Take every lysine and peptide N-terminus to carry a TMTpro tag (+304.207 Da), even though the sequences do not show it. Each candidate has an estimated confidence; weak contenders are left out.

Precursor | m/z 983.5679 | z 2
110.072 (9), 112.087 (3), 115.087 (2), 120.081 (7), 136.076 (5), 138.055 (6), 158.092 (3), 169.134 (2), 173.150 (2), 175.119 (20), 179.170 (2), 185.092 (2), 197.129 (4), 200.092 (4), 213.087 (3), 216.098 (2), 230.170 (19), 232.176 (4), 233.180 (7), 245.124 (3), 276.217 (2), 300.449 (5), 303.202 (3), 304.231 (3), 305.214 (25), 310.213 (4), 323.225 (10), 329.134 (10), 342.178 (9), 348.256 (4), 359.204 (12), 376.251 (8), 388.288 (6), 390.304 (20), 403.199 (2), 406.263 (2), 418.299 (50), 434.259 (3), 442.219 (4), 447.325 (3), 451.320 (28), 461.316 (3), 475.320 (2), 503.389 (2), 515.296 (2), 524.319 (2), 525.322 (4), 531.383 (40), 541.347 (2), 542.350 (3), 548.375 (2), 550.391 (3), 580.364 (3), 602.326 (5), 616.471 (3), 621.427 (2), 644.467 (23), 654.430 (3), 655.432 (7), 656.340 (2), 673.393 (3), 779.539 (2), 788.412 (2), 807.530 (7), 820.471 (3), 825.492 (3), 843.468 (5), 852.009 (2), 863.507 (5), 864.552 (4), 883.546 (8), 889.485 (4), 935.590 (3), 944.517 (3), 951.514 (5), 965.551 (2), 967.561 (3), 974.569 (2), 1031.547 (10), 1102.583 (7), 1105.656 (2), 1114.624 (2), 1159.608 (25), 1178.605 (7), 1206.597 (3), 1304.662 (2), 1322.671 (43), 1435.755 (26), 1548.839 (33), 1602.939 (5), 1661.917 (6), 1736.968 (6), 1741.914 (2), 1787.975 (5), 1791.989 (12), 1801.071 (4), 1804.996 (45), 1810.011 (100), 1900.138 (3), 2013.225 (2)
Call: LLIYAASSLQSGVPSR (confidence 99%)
Molecular formula: C82[13C]7H149N21[15N]2O26 | Monoisotopic mass: 1965.1220 Da | Precursor error: -0.4 ppm | Cleavages seen: 9 of 15 | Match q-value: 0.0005 | Precursor neutral mass: 1965.121 Da | Residues the ladder does not order: A5-S8, L9-Q10, G12-V13, P14-S15
Fragment assignments: {"175.119": "y1", "359.204": "y3", "515.296": "y5", "602.326": "y6", "843.468": "y8", "1159.608": "y12", "1322.671": "y13", "1435.755": "y14", "1548.839": "y15", "418.299": "b1", "531.383": "b2", "644.467": "b3", "807.530": "b4", "158.092": "y1-NH3", "245.124": "y2-NH3", "342.178": "y3-NH3", "1304.662": "y13-H2O", "1105.656": "b8-H2O", "390.304": "a1", "503.389": "a2", "616.471": "a3", "779.539": "a4", "974.569": "p-H2O²⁺", "169.134": "int(VP-CO)", "185.092": "int(PS)", "197.129": "int(VP)", "216.098": "int(QS)", "112.087": "imm(R-NH3)", "136.076": "imm(Y)", "305.214": "tag ion"}

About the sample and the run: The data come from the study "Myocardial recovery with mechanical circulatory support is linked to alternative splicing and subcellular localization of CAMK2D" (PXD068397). Sample source (organism): Homo sapiens. Peptides were produced with trypsin as the protease. Instrument | Q Exactive HF-X. These are deconvoluted peaks, so an ion of higher charge, the precursor included, can appear at its 1+ m/z.